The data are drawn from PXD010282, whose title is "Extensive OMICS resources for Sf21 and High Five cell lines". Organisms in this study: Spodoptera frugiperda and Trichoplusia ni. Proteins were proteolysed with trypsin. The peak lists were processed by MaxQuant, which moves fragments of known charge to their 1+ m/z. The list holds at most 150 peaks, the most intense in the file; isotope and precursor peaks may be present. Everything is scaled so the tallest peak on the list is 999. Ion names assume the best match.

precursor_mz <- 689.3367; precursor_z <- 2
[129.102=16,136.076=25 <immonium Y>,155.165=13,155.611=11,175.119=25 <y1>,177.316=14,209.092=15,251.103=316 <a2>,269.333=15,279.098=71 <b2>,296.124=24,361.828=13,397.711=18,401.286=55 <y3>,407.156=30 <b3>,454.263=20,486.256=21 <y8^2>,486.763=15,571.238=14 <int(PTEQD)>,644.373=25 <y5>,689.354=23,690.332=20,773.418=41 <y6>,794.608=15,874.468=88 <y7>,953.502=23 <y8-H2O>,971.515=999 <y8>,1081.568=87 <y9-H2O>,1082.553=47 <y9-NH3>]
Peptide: DYQPTEQDILR
Match confidence: 0.99
Share of listed intensity explained: 89%
Precursor neutral mass: 1376.659 Da